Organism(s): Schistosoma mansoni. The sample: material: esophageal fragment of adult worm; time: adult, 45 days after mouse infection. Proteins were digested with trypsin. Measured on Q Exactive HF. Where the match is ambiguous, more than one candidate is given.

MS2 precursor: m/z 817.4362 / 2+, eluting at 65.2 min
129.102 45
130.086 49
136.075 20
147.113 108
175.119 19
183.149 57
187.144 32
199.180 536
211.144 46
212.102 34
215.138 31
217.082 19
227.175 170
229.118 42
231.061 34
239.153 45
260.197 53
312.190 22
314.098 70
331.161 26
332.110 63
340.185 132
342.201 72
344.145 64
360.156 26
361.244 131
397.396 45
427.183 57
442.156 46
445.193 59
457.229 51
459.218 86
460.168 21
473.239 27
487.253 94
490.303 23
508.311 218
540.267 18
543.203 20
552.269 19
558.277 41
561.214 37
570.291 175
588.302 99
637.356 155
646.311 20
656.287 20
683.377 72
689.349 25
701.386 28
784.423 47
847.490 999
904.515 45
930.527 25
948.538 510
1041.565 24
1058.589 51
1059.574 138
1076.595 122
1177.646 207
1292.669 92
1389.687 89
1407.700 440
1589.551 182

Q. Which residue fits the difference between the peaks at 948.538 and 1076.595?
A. Observed 128.057, residue mass 128.059, matched to glutamine (Q).

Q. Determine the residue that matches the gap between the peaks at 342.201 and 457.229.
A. The two peaks differ by 115.028; this matches aspartate (D), residue mass 115.027.

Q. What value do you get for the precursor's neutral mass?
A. Subtract 1.00728 from the m/z and multiply the result by 2: 1632.858 Da.

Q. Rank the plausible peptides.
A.
- LLDDTQTPIEFTIK [0.99]

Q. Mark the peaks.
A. 847.490 y7, 199.180 a2, 948.538 y8, 1407.700 y12, 508.311 y4, 1177.646 y10, 227.175 b2, 637.356 y5, 1059.574 y9-NH3, 340.185 internal-PIE, 361.244 y3, 1076.595 y9, 147.113 y1, 588.302 internal-PIEFT, 487.253 internal-PIEF, 1292.669 y11, 1389.687 y12-H2O, 342.201 b3, 314.098 internal-DDT-H2O, 344.145 internal-LDD, 332.110 internal-DDT, 445.193 internal-LDDT, 183.149 internal-PI-CO, 260.197 y2, 1058.589 y9-H2O, 457.229 b4, 130.086 y1-NH3, 211.144 internal-PI, 129.102 y1-H2O, 229.118 internal-LD, 558.277 b5, 231.061 internal-DD, 187.144 internal-TI-CO, 215.138 internal-TI, 701.386 internal-PIEFTI, 331.161 internal-TQT, 930.527 y8-H2O, 490.303 y4-H2O, 312.190 internal-TPI, 460.168 internal-DDTQ, 217.082 internal-DT, 540.267 b5-H2O

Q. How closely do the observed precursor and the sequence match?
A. From the calculated m/z, 817.4378, an error of -2.0 ppm follows.

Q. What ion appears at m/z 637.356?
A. You are looking at y5 at m/z 637.356, which corresponds to the last 5 residues (EFTIK), charge 1+.